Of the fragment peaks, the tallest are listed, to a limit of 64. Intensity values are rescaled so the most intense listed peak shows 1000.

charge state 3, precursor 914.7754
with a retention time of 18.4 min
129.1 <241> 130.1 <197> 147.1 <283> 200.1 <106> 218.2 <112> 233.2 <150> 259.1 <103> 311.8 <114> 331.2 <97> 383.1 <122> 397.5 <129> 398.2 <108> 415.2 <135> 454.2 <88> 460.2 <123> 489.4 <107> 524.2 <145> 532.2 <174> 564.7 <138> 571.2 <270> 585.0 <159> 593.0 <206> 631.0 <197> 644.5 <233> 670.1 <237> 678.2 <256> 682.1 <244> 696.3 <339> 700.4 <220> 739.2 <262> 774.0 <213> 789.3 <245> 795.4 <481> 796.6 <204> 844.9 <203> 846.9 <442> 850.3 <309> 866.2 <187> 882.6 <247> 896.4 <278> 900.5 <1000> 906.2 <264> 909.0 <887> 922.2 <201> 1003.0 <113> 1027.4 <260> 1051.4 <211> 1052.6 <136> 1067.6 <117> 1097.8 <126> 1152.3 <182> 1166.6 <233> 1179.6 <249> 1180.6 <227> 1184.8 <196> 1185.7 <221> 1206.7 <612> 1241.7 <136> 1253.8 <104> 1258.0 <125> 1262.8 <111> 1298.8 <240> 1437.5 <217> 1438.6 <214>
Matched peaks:
- precursor-H2O^3, 909.0
- b22^2, 1206.7
- b15^2, 846.9
- y20^3, 696.3
- y1, 147.1
- y21^3 or b13^2, 739.2
- b18^2, 1027.4
- b14^2, 789.3
- b12^2 or y13-H2O^2, 682.1
- a1 or y1-H2O, 129.1
- b24^2, 1298.8
- y11, 1166.6
- y14, 1437.5
- y14 isotope, 1438.6
- y10, 1051.4
- b24^3 or y17-H2O^2, 866.2
- b10^2, 585.0
- b15^3, 564.7
- y4, 460.2
- y2, 218.2
- y2-H2O or b3^2, 200.1
- y3, 331.2
- b7^2, 454.2
Suggested sequence: RK(carb)AEEHISSSHGDVDYAQASAELAK
Estimated confidence: leaning
Next best: n/a
Precursor neutral mass: 2741.304 Da

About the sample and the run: Protease for the digest: trypsin. Mass spectrometer: Orbitrap Fusion. Fragmentation method: HCD. MS2 resolution: low (0.5 m/z tolerance).